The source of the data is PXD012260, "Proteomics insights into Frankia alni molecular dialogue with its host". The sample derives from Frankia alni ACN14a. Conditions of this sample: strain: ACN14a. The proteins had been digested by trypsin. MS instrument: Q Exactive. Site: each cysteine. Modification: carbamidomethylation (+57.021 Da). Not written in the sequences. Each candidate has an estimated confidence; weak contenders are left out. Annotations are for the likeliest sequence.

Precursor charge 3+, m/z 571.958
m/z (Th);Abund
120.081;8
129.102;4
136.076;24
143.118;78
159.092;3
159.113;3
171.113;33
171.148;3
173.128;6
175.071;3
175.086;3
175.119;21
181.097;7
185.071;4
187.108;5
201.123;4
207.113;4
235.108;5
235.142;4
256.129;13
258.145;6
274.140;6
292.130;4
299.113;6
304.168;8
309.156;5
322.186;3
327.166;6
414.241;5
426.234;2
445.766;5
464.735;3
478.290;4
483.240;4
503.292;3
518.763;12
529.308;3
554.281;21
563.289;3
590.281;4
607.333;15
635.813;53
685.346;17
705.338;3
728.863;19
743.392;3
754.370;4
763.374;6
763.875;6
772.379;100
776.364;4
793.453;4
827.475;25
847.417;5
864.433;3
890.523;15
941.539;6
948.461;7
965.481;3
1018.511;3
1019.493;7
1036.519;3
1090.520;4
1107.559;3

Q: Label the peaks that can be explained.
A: y1 +R 175.12, y2 +F 322.19, y3 +R 478.29, y4 +E 607.33, y4^2 304.17, y7 +AAD 864.43, y8 +T 965.48, y8^2 483.24, y9 +A 1036.52, y9^2 518.76, y10 +A 1107.56, y10^2 554.28, y11^2 +Y 635.81, y12^2 +V 685.35, y13^2 +S 728.86, y14^2 +S 772.38, b2 +AV 171.11, b3 +S 258.15, y5-17 705.34, y6-17 776.36, y8-17 948.46, y9-18 1018.51, y9-17 1019.49, y10-17 1090.52, y14-18^2 763.37, b4-18 327.17, b5-18 426.23, a2 143.12, internal VS-28 159.11, internal SS 175.07, internal VS 187.11, internal YA-28 207.11, internal YA 235.11, internal VSS-18 256.13, internal VSS 274.14, immonium F 120.08, immonium Y 136.08, y14-18^2 M+1 763.88

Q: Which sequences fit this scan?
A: AVSSVYAATAADERFR
Posterior probability: 0.99